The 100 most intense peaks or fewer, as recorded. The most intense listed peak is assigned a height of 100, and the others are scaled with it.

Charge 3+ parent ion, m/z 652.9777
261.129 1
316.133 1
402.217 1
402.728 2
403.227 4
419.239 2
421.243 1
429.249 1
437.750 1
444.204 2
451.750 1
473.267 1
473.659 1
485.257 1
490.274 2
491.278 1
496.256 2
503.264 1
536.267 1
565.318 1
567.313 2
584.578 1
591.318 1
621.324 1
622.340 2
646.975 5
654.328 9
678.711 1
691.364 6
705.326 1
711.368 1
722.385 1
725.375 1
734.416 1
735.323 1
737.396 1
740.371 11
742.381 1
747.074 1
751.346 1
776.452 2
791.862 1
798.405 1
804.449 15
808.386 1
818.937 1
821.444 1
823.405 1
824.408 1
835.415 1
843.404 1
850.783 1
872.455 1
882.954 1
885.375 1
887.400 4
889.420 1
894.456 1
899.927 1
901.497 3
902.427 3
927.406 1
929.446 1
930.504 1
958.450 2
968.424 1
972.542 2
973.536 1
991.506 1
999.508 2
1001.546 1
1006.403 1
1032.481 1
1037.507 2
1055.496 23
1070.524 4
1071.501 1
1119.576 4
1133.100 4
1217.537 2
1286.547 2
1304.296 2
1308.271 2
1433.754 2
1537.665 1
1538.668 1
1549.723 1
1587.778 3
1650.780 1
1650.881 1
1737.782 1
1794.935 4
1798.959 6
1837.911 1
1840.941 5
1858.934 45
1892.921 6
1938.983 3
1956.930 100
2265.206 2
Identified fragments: 316.133 internal PAM[+15.9949], 402.217 y3-NH3, 402.728 b8-H3PO4(2+), 419.239 y3, 444.204 y7(2+), 490.274 y4, 491.278 y4 13C, 565.318 b5, 622.340 b6, 646.975 precursor-H2O(3+), 691.364 b7-H3PO4, 740.371 y6, 804.449 b8-H3PO4, 823.405 y7-CH4SO, 824.408 y7-CH4SO 13C, 887.400 y7, 894.456 y16-H3PO4(2+), 899.927 y15(2+), 901.497 b9-H3PO4, 902.427 b8, 958.450 y8, 972.542 b10-H3PO4, 1037.507 y9-H2O, 1055.496 y9, 1070.524 b10, 1119.576 b11-H3PO4, 1217.537 b11, 1286.547 b12-H2O, 1538.668 b14, 1587.778 y14-H3PO4
Rank 1: ASIHRGS[+79.9663]IPAM[+15.9949]SYAPFR (probable, 95%)
Calculated mass: 1955.9077 Da; Error: +1.8 ppm; Protein: Ras/Rap GTPase-activating protein SynGAP (Syngap1, F6SEU4); Position in protein: 6-22; Organism: Mus musculus; Neutral mass: 1955.911 Da; Order not fixed by the main ion series: A1-S2, I3-R5, S7-I8, S12-Y13, P15-R17

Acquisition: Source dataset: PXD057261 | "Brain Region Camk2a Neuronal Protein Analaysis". Organism of origin: Mus musculus. Camk2a+ excitatory neurons in mice were labelled in vivo with a cell-type-specific BONCAT tool (mutant PheRS expressed under Camk2a-Cre), brain regions were dissected, and labelled nascent proteins were enriched and analysed by LC-MS. These runs compare cortex from a BONCAT transgenic mouse with a wild-type background control to identify labelled neuronal proteins. Recorded for this sample: extract: BONCAT-labelled protein enrichment (DBCO beads). The protease used was trypsin. Instrument = timsTOF Pro.